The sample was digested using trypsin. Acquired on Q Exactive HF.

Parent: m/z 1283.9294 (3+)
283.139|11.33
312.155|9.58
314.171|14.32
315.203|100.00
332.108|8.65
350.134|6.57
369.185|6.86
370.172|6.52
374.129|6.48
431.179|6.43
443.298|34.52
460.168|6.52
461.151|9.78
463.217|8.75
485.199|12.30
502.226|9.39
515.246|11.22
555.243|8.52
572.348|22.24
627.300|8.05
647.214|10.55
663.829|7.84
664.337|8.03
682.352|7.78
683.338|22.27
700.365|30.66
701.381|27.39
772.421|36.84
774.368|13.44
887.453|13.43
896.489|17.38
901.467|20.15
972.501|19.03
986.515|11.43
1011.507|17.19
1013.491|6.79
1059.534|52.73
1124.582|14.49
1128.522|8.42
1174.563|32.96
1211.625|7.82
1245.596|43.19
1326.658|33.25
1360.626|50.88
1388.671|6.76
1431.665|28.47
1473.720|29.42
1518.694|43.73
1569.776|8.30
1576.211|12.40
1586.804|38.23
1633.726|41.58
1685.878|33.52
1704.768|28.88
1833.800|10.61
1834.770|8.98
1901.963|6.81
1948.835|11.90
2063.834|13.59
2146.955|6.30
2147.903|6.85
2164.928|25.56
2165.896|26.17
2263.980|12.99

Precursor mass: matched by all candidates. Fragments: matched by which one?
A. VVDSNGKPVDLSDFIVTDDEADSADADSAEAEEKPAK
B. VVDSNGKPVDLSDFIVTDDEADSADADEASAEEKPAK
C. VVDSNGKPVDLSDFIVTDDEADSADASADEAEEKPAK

Choice A, VVDSNGKPVDLSDFIVTDDEADSADADSAEAEEKPAK. Number of matched b and y ions: 33 for A, 31 for B and 31 for C.

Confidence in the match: confident, 99%
Interpreted peaks: [(312.155, "PVD internal"), (314.171, "b3"), (315.203, "y3"), (332.108, "TDD internal"), (350.134, "SDF internal"), (374.129, "DSNG internal"), (431.179, "DLSD internal"), (443.298, "y4"), (461.151, "TDDE internal"), (463.217, "LSDF internal"), (515.246, "b5"), (555.243, "b6-NH3"), (572.348, "y5"), (627.300, "PVDLSD internal"), (663.829, "b13++"), (682.352, "b7-H2O"), (683.338, "b7-NH3"), (700.365, "b7"), (701.381, "y6"), (772.421, "y7"), (896.489, "b9"), (901.467, "y8"), (972.501, "y9"), (1011.507, "b10"), (1059.534, "y10"), (1124.582, "b11"), (1174.563, "y11"), (1211.625, "b12"), (1245.596, "y12"), (1326.658, "b13"), (1360.626, "y13"), (1431.665, "y14"), (1473.720, "b14"), (1518.694, "y15"), (1569.776, "b15-NH3"), (1586.804, "b15"), (1633.726, "y16"), (1685.878, "b16"), (1704.768, "y17"), (1833.800, "y18"), (1901.963, "b18"), (1948.835, "y19"), (2063.834, "y20"), (2147.903, "y21-NH3"), (2164.928, "y21"), (2263.980, "y22")]